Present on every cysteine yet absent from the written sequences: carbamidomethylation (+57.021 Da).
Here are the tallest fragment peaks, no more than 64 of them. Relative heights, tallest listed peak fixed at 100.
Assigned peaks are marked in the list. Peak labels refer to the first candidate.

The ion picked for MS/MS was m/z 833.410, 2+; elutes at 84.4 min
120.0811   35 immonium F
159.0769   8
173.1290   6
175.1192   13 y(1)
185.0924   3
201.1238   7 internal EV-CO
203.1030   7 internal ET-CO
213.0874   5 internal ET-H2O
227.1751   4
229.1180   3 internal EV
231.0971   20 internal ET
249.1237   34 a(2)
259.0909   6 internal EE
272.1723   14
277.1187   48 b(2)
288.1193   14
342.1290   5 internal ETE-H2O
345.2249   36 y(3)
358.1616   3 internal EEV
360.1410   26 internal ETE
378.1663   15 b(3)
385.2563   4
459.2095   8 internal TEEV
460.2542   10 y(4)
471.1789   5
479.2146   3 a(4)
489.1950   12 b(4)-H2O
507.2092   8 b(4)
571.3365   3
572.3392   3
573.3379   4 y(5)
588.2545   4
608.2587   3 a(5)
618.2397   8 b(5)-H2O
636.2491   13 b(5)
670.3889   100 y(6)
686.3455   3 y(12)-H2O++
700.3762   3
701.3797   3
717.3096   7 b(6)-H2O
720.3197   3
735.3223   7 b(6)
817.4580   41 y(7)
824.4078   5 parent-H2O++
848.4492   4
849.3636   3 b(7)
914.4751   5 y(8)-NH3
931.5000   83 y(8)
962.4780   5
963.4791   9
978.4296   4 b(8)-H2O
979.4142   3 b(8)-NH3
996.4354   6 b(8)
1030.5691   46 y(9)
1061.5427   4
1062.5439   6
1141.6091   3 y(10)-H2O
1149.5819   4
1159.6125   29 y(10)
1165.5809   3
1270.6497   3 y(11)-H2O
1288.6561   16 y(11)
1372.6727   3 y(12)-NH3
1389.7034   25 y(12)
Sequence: FETEEVNFPIDGLR
Certainty: 0.99
Other candidates: none
Mods: none | Bonds covered: 11 of 13 | Residues the ladder does not order: F1-E2, G12-L13

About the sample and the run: The study's record names Caenorhabditis briggsae and Pristionchus pacificus. Gravid adult lysate immunoprecipitation; short SDS-PAGE run, in-gel trypsin digestion, StageTip desalting; nano-LC C18 94 min gradient on Q Exactive Plus, top 10 data-dependent acquisition, label-free quantification with MaxQuant. Conditions of this sample: material: whole animals (gravid adults); genotype: wild type; treatment: IgG control (rabbit IgG); time: adult; extract: immunoprecipitation. Enzymatic digestion was performed using trypsin. Tandem mass spectra were obtained on Q Exactive Plus by means of HCD fragmentation.